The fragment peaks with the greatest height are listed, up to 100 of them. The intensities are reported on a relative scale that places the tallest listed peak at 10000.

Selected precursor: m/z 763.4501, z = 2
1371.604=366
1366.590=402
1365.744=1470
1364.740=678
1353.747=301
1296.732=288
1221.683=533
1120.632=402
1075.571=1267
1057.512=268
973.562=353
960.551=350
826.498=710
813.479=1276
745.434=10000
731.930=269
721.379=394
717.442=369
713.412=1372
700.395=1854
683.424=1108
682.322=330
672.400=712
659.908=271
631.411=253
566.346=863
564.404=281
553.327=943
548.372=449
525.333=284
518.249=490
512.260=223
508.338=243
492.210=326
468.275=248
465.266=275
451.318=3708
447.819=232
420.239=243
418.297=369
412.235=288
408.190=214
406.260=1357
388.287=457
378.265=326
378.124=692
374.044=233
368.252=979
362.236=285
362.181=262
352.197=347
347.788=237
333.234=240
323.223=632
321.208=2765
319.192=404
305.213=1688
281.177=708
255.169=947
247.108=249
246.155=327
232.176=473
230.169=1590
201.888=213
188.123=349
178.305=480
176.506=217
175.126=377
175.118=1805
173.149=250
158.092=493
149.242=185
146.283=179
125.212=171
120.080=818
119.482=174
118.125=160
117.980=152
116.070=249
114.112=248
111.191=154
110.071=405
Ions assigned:
y1 +K[+304.2071]	451.318
y2 +D	566.346
y3 +F	713.412
y4 +L	826.498
y5 +F	973.562
y6 +F	1120.632
b1 +[+304.2071]-T	406.260
b2 +F	553.327
b3 +F	700.395
b4 +L	813.479
b5 +F	960.551
b6 +D	1075.571
a1	378.265
a2	525.333
a3	672.400
imm(F)	120.080
intact tag	305.213
Leading candidate: [+304.2071]-TFFLFDK[+304.2071] (confidence 99%)
Chemical formula: C63[13C]14H114N10[15N]4O17; Calculated mass: 1524.8837 Da; Precursor mass error: +1.2 ppm; Matched intensity: 32%; Protein match: Pleckstrin homology domain-containing family G member 3 (Plekhg3, Q4VAC9); Residues: 319-325; Organism: Mus musculus; Precursor neutral mass: 1524.886 Da; Order not fixed by the main ion series: none

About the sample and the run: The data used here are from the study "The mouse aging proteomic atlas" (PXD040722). The sample comes from Mus musculus. Conditions of this sample: strain: C57BL/6J; genotype: wild type; mixed in run: ages 6, 15, 24 and 30 months. Digestion enzyme: trypsin. The peptides were measured on Orbitrap Fusion Lumos.